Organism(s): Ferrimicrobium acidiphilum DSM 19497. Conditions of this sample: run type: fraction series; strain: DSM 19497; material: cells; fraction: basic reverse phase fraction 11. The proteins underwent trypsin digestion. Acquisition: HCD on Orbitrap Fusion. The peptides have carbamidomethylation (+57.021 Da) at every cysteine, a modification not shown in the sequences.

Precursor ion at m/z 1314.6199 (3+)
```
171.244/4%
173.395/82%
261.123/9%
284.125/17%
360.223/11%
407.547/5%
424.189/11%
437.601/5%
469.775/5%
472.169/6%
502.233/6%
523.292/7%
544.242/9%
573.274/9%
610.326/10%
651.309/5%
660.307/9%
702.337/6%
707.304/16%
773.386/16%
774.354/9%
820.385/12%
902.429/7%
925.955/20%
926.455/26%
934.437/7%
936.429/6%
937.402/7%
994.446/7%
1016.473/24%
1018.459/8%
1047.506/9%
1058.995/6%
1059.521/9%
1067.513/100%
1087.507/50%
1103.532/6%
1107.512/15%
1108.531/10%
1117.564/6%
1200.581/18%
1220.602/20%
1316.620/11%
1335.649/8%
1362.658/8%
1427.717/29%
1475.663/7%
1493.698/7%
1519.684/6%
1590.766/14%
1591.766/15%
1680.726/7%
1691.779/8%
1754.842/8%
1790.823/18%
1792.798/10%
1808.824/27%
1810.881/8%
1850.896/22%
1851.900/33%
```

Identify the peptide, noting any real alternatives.
AIMDAASGGYGLIDGTDTVPADPYYLNLANEYSYNVK (99%)

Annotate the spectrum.
360.223	y3
523.292	y4
610.326	y5
773.386	y6
902.429	y7
1016.473	y8
1087.507	y9
1200.581	y10
1427.717	y12
1590.766	y13
1850.896	y15
925.955	y15^2
1067.513	y18^2
502.233	b5
573.274	b6
660.307	b7
774.354	b9
937.402	b10
994.446	b11
1107.512	b12
1220.602	b13
1335.649	b14
1493.698	b16
1808.824	b19
1058.995	y18-NH3^2
1108.531	y19-NH3^2
1475.663	b16-H2O
1691.779	b18-H2O
1790.823	b19-H2O
261.123	internal PY
284.125	internal PAD
424.189	internal PYY
544.242	internal PADPY
707.304	internal PADPYY
926.455	y15^2 isotope
1591.766	y13 isotope
1851.900	y15 isotope